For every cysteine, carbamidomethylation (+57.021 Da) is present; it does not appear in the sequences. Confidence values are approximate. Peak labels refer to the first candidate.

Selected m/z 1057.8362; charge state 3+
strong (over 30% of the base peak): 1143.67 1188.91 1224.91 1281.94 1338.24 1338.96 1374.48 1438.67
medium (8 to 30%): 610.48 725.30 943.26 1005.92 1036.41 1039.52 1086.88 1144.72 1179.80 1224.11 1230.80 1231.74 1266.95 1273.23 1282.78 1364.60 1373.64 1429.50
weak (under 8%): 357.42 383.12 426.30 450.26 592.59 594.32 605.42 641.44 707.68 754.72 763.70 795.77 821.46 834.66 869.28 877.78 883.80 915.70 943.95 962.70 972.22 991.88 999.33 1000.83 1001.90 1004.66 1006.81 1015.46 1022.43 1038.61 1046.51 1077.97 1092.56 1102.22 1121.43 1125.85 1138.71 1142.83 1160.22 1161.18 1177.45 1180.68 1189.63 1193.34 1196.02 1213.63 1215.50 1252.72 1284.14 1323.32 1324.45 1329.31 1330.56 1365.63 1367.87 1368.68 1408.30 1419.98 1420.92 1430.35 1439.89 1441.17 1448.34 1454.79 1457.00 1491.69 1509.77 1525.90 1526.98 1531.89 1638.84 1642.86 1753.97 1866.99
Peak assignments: 357.42 (y3), 641.44 (y6), 1046.51 (y9), 1143.67 (y10), 1230.80 (y11), 1367.87 (y12), 1454.79 (y13), 1525.90 (y14), 763.70 (y14++), 1753.97 (y16), 877.78 (y16++), 943.26 (y17++), 1036.41 (y19++), 1086.88 (y20++), 1160.22 (y21++), 1188.91 (y22++), 1224.11 (y23++), 1281.94 (y24++), 1338.24 (y25++), 1373.64 (y26++), 1438.67 (y27++), 426.30 (b3), 610.48 (b5), 1531.89 (b14), 1323.32 (b24++), 1408.30 (b26++), 1179.80 (y22-H2O++), 1429.50 (y27-H2O++), 1364.60 (b25-NH3++ or y26-H2O++), 1144.72 (y10 M+1), 1231.74 (y11 M+1), 1368.68 (y12 M+1), 1526.98 (y14 M+1)
Peptide call: CK(+8.01)EAIDAGFTSVMIDASHSPFEENVATTK(+8.01), probability 0.99
Monoisotopic mass: 3170.4871 Da; Precursor error: -0.1 ppm; Share of listed intensity explained: 54%; Bond coverage: 21 of 28; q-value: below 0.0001; From protein: Fructose-bisphosphate aldolase (fba, P67477); Residues: 93-121; Organism: Staphylococcus aureus

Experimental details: The material is from Staphylococcus aureus subsp. aureus str. Newman. The proteins had been digested by trypsin. Fragmentation = CID. Expect fragment mass errors of up to 0.5 m/z.